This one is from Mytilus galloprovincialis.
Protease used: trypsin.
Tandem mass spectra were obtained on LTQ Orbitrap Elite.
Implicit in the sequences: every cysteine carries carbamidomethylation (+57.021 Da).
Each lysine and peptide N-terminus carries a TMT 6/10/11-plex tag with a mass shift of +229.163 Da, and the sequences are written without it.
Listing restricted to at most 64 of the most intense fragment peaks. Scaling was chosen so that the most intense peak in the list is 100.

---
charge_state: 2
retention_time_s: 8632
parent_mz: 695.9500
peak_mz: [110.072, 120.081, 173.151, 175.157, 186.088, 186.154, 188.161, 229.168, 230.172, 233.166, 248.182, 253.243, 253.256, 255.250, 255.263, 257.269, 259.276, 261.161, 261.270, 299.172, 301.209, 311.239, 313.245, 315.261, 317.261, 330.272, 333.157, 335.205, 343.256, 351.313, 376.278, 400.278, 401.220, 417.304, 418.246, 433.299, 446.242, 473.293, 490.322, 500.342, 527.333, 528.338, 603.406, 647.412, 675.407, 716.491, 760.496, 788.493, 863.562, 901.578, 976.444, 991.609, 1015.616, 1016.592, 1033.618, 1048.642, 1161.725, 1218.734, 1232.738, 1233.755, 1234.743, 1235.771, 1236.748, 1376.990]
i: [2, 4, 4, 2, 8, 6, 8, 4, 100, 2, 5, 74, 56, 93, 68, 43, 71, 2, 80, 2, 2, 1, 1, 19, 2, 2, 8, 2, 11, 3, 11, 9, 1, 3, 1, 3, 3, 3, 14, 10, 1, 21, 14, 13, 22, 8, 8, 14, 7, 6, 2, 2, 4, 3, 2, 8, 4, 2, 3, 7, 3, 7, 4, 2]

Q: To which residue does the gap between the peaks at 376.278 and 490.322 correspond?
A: The residue mass of asparagine (N) is 114.043, which matches the gap of 114.044.

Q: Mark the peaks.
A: 376.278 y1 +K | 490.322 y2 +N | 603.406 y3 +L | 716.491 y4 +L | 863.562 y5 +F | 1048.642 y7 +GQ | 343.256 b1 +I | 400.278 b2 +G | 528.338 b3 +Q | 675.407 b4 +F | 788.493 b5 +L | 901.578 b6 +L | 1015.616 b7 +N | 473.293 y2-NH3 | 315.261 a1 | 500.342 a3 | 647.412 a4 | 760.496 a5 | 333.157 internal GQF | 446.242 internal GQFL | 120.081 F immonium | 230.172 cleaved tag

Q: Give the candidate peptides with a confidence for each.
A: IGQFLLNK
Confidence in the match: firm

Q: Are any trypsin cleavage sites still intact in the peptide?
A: There are none.

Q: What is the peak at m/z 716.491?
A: Identity of m/z 716.491: y4 - the last 4 residues (LLNK), charge 1+.

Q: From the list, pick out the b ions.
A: b1, b2, b3, b4, b5, b6 and b7.

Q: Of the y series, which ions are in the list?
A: y1, y2, y3, y4, y5 and y7.